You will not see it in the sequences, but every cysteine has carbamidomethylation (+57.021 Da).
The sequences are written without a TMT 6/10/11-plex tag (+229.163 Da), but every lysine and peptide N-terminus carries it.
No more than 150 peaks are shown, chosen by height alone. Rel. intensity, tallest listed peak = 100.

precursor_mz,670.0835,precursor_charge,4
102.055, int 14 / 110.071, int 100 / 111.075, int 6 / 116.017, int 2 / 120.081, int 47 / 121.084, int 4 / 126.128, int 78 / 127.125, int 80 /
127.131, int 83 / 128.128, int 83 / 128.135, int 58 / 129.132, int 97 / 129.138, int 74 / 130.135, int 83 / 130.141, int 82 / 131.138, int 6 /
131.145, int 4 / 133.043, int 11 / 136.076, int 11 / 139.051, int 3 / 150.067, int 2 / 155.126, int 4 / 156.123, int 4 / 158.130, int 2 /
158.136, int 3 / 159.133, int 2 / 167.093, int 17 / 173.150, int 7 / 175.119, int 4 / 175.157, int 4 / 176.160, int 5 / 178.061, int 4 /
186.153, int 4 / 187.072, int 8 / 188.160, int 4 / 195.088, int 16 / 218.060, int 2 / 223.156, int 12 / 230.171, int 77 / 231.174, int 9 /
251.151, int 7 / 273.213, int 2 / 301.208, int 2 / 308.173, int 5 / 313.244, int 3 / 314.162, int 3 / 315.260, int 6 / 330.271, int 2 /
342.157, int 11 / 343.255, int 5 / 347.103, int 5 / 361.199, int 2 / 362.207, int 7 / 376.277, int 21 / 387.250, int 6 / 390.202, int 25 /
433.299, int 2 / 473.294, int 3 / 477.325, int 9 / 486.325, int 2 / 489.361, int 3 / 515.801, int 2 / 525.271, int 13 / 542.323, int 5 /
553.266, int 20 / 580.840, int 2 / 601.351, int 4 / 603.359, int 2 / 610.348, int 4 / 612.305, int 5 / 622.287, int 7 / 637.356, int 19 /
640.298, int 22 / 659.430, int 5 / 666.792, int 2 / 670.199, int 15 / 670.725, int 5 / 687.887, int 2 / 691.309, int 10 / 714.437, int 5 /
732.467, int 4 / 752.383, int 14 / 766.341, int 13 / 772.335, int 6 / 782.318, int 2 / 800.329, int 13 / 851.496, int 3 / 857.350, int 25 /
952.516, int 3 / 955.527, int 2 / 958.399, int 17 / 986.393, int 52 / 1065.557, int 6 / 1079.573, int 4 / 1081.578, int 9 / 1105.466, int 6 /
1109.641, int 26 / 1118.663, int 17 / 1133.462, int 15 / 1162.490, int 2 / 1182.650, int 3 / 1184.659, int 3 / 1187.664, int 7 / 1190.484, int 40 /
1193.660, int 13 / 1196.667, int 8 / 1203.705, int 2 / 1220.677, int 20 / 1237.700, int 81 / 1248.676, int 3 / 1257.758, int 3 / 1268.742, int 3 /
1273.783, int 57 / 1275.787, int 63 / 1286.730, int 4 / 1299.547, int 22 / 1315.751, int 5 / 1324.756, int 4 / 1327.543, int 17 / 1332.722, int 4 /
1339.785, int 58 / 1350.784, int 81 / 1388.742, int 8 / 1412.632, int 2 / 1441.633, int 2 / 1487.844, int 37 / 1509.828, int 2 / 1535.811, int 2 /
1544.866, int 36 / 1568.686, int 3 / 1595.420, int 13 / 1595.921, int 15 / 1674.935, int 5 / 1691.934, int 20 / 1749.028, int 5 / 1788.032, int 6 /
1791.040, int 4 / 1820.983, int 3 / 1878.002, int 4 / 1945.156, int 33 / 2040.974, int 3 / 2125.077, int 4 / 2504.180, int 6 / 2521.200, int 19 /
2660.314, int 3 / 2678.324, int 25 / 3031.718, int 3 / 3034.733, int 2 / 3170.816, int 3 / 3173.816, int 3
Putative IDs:
1. CYSCGEFGHIQKDCTK (prob. 99%)
PTMs: only the fixed ones
Elemental formula: C106[13C]12H184N27[15N]3O34S3
Explained intensity: 75%
Bond coverage: 15 of 15
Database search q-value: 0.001
Species: Homo sapiens
Precursor neutral mass: 2676.305 Da
Stretches of unproven order: none
Assigned peaks: imm(H) (110.071), tag reporter (129.132), tag reporter (128.128), tag reporter (127.131), tag reporter (130.135), tag reporter (130.141), y(7) (1350.784), y(6) (1237.700), tag reporter (127.125), tag reporter (126.128), intact tag (230.171), tag reporter (129.138), tag reporter (128.135), b(6) (986.393), imm(F) (120.081), b(8) (1190.484), y(8) (1487.844), y(9) (1544.866), y(5) (1109.641), b(1) (390.202), b(5) (857.350), b(3) (640.298), a(9) (1299.547), y(1) (376.277), b(2) (553.266), y(10) (1691.934), y(6)-NH3 (1220.677), y(3) (637.356), int GH-CO (167.093), b(9) (1327.543), a(6) (958.399), int GH (195.088), b(7) (1133.462), imm(E) (102.055), y(4) (752.383), b(4) (800.329), a(2) (525.271), int HI-CO (223.156), imm(C(cam)) (133.043), imm(Y) (136.076), int FGH (342.157), intact tag isotope (231.174), y(2) (477.325), int GE (187.072), int HI (251.151), b(3)-H2O (622.287), a(1) (362.207), tag reporter (131.138), a(4) (772.335), a(7) (1105.466), imm(H) isotope (111.075), int IQKD (714.437), a(3) (612.305), int CGE (347.103), int GHI (308.173), int QKD (601.351), y(6)-H2O^2 (610.348), imm(F) isotope (121.084), y(12) (1878.002), y(14) (2125.077), tag reporter (131.145), b(11) (1568.686), y(11) (1820.983), b(13) (2040.974), int KD (473.294), int CG (218.060), int QK (486.325), b(4)-H2O (782.318), a(8) (1162.490)

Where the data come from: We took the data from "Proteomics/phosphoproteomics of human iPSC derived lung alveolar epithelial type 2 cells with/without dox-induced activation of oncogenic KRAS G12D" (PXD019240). The sample was sourced from Homo sapiens. Experimental condition: strain: iPSC line with NKX2-1 GFP and SFTPC tdTomato reporters; material: iPSC-derived alveolar epithelial type 2 cells; genotype: doxycycline-inducible KRAS G12D in AAVS1; extract: whole proteome; tmt mix: doxycycline vs vehicle. Enzyme: trypsin. The mass spectrometer was Q Exactive HF-X. Multiply charged fragments may be listed at their singly charged m/z, since the data were charge-deconvoluted.